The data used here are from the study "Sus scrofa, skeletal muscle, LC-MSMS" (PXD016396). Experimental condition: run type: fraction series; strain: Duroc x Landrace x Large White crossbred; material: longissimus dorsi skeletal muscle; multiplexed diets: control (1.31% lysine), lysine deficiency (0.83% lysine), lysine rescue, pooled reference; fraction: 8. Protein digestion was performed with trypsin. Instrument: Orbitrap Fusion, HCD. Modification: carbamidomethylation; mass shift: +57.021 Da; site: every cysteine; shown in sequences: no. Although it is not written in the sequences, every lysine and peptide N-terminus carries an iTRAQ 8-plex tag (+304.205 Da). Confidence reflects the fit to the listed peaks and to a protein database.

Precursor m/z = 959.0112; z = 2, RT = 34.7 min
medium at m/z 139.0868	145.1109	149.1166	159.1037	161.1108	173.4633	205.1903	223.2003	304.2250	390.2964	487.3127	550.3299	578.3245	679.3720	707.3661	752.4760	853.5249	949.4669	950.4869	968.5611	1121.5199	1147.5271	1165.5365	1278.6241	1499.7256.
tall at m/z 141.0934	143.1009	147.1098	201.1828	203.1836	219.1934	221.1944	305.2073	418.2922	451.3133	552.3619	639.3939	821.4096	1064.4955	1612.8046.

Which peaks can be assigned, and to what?
451.3133 y1 +K; 552.3619 y2 +T; 639.3939 y3 +S; 752.4760 y4 +I; 853.5249 y5 +T; 968.5611 y6 +D; 1499.7256 y10; 418.2922 b1 +I; 578.3245 b2 +C; 707.3661 b3 +E; 821.4096 b4 +N; 949.4669 b5 +Q; 1064.4955 b6 +D; 1165.5365 b7 +T; 1278.6241 b8 +I; 1147.5271 b7-18; 390.2964 a1; 550.3299 a2; 679.3720 a3; 950.4869 p-17(2+)

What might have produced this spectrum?
ICENQDTISTK, 0.99

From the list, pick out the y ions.
y1, y2, y3, y4, y5, y6 and y10.

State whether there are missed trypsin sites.
Missed cleavages: none.

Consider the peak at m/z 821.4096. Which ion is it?
The m/z 821.4096 peak is b4, meaning the first 4 residues (ICEN), charge 1+.